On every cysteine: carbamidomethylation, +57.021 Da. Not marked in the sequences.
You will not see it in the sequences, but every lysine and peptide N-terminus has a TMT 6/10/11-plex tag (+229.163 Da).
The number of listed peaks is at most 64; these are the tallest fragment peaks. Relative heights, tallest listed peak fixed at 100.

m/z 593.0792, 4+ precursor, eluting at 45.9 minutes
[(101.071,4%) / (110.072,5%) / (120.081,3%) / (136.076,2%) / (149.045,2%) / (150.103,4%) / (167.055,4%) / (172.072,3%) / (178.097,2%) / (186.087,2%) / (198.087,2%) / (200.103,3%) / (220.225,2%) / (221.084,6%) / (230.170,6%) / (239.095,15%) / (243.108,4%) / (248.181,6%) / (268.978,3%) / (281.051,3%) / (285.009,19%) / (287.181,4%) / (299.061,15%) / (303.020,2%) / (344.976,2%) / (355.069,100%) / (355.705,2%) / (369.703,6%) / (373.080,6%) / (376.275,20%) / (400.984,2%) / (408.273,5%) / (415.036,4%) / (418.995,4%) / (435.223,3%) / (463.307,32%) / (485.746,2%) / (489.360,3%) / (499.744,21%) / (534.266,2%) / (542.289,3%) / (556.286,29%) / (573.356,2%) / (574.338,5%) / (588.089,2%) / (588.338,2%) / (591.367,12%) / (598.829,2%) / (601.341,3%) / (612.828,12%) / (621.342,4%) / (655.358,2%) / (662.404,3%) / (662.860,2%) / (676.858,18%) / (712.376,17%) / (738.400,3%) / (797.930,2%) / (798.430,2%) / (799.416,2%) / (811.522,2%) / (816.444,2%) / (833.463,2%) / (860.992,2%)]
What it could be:
- LEEHMELLQALGNAQSK: 0.99
Chemical formula: C97[13C]8H175N25[15N]2O32S; Precursor mass error: +2.1 ppm; Matched intensity: 47%; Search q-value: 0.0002; Source protein: L-glutamate gamma-semialdehyde dehydrogenase (pruA, A0ABX6NJI7); Position in protein: 162-178; Protein's organism: Oceanidesulfovibrio marinus; Neutral mass: 2368.288 Da; Residues whose order the peaks leave open: L1-E3, G12-N13
Peak identities: 101.071 = immonium Q, 110.072 = immonium H, 172.072 = int(GN), 186.087 = int(NA), 200.103 = int(QA), 230.170 = cleaved tag, 243.108 = int(GNA), 287.181 = y3-H2O 2+, 369.703 = b4 2+, 376.275 = y1, 435.223 = b5 2+, 463.307 = y2, 499.744 = b6 2+, 556.286 = b7 2+, 573.356 = y3-H2O, 574.338 = y3-NH3, 591.367 = y3, 601.341 = b3, 612.828 = b8 2+, 662.404 = y4, 676.858 = b9 2+, 712.376 = b10 2+, 738.400 = b4, 833.463 = y6

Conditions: Material from Oceanidesulfovibrio marinus was analysed. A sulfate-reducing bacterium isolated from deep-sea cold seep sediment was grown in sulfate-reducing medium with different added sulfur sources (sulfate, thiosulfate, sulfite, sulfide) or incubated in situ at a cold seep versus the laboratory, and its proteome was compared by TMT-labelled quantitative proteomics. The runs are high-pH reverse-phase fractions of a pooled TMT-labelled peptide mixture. Conditions of this sample: run type: fraction series; strain: CS1; material: cells. The protease used was trypsin. Peptides were fragmented with HCD and the spectra were recorded on Q Exactive Plus.